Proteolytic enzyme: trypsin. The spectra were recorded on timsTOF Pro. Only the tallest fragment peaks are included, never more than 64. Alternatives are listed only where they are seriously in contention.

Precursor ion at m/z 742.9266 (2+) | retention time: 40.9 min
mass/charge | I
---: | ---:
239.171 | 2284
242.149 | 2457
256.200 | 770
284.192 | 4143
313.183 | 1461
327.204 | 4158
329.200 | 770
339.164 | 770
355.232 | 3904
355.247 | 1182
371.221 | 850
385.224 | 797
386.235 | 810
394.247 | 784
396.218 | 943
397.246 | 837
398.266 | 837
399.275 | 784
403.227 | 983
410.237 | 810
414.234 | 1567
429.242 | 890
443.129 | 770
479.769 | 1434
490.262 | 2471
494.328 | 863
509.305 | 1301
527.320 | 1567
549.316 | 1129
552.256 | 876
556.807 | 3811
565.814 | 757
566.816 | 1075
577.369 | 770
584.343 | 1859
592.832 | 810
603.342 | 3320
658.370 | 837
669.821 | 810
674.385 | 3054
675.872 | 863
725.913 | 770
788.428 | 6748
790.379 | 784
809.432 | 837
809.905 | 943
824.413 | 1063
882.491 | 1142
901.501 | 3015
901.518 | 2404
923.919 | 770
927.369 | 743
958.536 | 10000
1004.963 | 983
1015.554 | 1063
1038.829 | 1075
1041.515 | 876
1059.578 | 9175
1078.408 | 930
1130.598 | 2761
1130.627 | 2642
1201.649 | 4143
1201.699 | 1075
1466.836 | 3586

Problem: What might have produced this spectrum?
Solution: VALAATGLNALSDIR (firm)

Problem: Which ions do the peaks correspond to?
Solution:
y3: 403.227
y4: 490.262
y5: 603.342
y6: 674.385
y7: 788.428
y8: 901.518
y9: 958.536
y9++: 479.769
y10: 1059.578
y11: 1130.627
y11++: 565.814
y12: 1201.649
b3: 284.192
b4: 355.232
b6: 527.320
b7: 584.343
b10: 882.491
y3-H2O: 385.224
y11-H2O++: 556.807
b6-H2O: 509.305
a3: 256.200
internal ALAA: 327.204

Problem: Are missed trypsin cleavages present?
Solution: The peptide contains none.

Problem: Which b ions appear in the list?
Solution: b3, b4, b6, b7 and b10.

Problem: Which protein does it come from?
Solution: DNA polymerase III epsilon-like protein (CCNA_01591, A0A0H3C7T5), residues 163 to 177.